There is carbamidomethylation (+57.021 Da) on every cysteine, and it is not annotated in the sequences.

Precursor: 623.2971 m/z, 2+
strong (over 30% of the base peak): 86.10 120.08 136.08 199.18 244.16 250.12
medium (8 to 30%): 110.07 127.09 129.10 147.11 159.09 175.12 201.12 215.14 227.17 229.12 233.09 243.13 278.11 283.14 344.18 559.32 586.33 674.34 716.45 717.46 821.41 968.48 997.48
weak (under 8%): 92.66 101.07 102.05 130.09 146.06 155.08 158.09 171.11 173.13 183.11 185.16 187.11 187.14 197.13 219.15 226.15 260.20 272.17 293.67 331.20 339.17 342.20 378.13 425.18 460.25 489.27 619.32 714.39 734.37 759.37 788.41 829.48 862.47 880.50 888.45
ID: NYFFDVEVGR
Conf.: 99%
Other possibilities: none in contention
Elemental formula: C58H80N14O17; Mass error: -2.4 ppm; Share of listed intensity explained: 33%; Precursor neutral mass: 1244.580 Da; Residues whose order the peaks leave open: N1-Y2, V8-G9
Annotation: 102.05 = imm E, 120.08 = imm F, 136.08 = imm Y, 158.09 = y1-NH3+, 175.12 = y1+, 250.12 = a2+, 278.11 = b2+, 331.20 = y3+, 425.18 = b3+, 460.25 = y4+, 559.32 = y5+, 674.34 = y6+, 821.41 = y7+, 968.48 = y8+

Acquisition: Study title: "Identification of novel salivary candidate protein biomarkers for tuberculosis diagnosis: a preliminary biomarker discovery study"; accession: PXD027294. Sample organism: Homo sapiens. Sample details: material: saliva. The protease used was trypsin. These are HCD spectra acquired on Q Exactive.